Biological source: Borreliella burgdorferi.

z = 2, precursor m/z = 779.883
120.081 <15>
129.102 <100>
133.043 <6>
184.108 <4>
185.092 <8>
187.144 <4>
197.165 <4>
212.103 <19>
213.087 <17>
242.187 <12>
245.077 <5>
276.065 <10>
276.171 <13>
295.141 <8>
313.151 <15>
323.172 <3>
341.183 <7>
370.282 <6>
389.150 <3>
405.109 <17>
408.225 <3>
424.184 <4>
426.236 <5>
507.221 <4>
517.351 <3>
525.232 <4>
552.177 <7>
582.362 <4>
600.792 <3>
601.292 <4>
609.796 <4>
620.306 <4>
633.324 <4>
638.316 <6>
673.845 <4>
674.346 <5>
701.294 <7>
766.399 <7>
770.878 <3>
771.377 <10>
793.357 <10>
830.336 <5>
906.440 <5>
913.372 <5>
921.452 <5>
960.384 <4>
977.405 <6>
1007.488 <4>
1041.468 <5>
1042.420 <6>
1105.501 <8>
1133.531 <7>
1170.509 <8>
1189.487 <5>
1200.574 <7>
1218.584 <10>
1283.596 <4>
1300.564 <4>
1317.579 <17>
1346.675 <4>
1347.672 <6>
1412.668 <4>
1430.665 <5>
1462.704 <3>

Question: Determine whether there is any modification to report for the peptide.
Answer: Yes. What should be reported: phosphorylation on T7.

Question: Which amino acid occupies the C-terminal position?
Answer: It is lysine (K).

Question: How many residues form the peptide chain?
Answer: It has 12 residues.

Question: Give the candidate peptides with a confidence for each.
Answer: KIFDQLT[+79.9663]DENKK 0.99

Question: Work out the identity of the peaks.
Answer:
* 120.081 = immonium F
* 129.102 = y1-H2O
* 242.187 = b2
* 633.324 = y5
* 770.878 = precursor-H2O++
* 771.377 = precursor-NH3++
* 1041.468 = b8
* 1170.509 = b9
* 1300.564 = y10-NH3
* 1317.579 = y10
* 1412.668 = b11
* 1430.665 = y11

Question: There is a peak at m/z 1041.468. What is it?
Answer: The signal at m/z 1041.468 corresponds to b8, namely the first 8 residues (KIFDQLTD), charge 1+.

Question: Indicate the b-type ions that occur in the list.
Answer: b2, b8, b9 and b11.

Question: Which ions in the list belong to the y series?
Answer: y5, y10 and y11.